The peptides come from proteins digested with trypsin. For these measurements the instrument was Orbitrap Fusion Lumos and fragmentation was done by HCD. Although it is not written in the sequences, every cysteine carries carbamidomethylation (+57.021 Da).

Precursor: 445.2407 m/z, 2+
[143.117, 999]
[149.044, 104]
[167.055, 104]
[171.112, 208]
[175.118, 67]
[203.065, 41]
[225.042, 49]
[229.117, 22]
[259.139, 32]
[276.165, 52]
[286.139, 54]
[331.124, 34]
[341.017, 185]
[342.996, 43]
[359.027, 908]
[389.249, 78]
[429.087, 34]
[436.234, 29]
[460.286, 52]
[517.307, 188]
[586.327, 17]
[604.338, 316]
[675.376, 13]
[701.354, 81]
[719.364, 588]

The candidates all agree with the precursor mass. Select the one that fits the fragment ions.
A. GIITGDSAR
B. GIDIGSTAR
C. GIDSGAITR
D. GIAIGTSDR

Option C. Matching b and y ions: 3 for A, 5 for B, 9 for C and 3 for D.

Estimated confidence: 99%
Interpreted peaks: y1 +R (175.118), y2 +T (276.165), y3 +I (389.249), y4 +A (460.286), y5 +G (517.307), y6 +S (604.338), y7 +D (719.364), b2 +GI (171.112), b3 +D (286.139), y2-NH3 (259.139), y6-H2O (586.327), y7-H2O (701.354), a2 (143.117), prec-H2O 2+ (436.234), int DS (203.065), int ID (229.117), int DSGA (331.124)